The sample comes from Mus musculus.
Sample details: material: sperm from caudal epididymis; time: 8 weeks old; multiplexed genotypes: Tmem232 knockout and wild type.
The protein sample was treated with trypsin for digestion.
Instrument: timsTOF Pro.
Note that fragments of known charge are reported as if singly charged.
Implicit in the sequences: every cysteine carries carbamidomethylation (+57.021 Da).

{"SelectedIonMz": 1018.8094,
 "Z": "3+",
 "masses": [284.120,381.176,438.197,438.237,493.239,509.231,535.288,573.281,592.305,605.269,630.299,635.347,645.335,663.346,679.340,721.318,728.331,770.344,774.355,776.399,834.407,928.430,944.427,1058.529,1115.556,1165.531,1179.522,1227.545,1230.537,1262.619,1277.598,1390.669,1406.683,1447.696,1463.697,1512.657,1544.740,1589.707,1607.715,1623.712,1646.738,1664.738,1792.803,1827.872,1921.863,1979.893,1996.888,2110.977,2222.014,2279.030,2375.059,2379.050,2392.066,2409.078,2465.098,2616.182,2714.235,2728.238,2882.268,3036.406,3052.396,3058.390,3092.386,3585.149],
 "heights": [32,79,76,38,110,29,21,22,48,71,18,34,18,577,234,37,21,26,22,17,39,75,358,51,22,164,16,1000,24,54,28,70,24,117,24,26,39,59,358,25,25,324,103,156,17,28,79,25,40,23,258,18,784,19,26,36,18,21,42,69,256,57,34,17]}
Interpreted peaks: 573.281: y5 | 630.299: y6 | 774.355: y8 | 944.427: y10 | 1227.545: y13 | 1607.715: y17 | 1664.738: y18 | 1792.803: y19 | 1996.888: y21 | 2222.014: y23 | 2279.030: y24 | 2392.066: y25 | 2714.235: y29 | 438.237: b5 | 535.288: b6 | 592.305: b7 | 663.346: b8 | 776.399: b9 | 1058.529: b12 | 1115.556: b13 | 1262.619: b14 | 1390.669: b15 | 1447.696: b16 | 1544.740: b17 | 1827.872: b20 | 2110.977: b23 | 605.269: y13-H2O^2+ | 1589.707: y17-H2O | 1646.738: y18-H2O | 1921.863: y20-H2O | 2375.059: y25-NH3 | 645.335: b8-H2O | 2465.098: b28-NH3 | 381.176: PPGE internal | 438.197: PGEPG internal | 493.239: P(+15.99)GPPGA internal
Candidate sequences:
  GLP(+15.99)GPPGAP(+15.99)GPQGFQGPPGEPGEP(+15.99)GGSGPM(+15.99)GPR, tentative
  GLP(+15.99)GPPGAP(+15.99)GPQGFQGPPGEPGEP(+15.99)GGSGP(+15.99)MGPR, doubtful
  GLP(+15.99)GPPGAP(+15.99)GPQGFQGPPGEPGEP(+15.99)GGSGPMGP(+15.99)R, doubtful
Positional isomers that this scan does not fully resolve.
Precursor neutral mass: 3053.406 Da